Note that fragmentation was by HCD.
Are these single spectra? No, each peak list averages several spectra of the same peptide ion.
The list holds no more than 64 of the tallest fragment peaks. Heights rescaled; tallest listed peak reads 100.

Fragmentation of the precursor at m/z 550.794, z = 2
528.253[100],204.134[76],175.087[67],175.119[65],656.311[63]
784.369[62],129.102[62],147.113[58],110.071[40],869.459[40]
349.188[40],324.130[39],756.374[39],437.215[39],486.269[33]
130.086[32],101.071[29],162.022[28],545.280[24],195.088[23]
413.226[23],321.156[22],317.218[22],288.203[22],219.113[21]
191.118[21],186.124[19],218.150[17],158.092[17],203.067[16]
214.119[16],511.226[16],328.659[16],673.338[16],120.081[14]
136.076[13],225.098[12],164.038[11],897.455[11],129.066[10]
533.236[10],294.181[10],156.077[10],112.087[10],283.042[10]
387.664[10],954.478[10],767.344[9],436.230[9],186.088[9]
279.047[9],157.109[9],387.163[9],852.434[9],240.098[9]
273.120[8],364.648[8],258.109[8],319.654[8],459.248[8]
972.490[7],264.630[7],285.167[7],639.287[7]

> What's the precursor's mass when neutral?
Using (m/z − 1.00728) × 2, the mass is 1099.573 Da.

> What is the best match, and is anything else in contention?
RQGADQQLGK - very strong

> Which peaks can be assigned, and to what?
b(5) 528.253, y(2) 204.134, b(6) 656.311, b(7) 784.369, y(1)-H2O 129.102, y(1) 147.113, a(8) 869.459, a(7) 756.374, y(1)-NH3 130.086, Q immonium 101.071, b(4) 413.226, y(3) 317.218, y(2)-H2O 186.124, b(5)-NH3 511.226, b(6)^2 328.659, b(8) 897.455, R-NH3 immonium 112.087, b(9) 954.478, b(7)-NH3 767.344, b(6)-H2O^2 319.654, b(5)^2 264.630, b(2) 285.167, b(6)-NH3 639.287

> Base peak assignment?
Ion b(5) is the peak at m/z 528.253: the first 5 residues (RQGAD), charge 1+.

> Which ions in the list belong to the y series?
y1, y2 and y3.

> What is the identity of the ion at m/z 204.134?
The ion observed at m/z 204.134 is y(2). It represents the last 2 residues (GK), charge 1+.

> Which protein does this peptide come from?
Farnesyl diphosphate synthase (ispA, P22939), residues 238 to 247.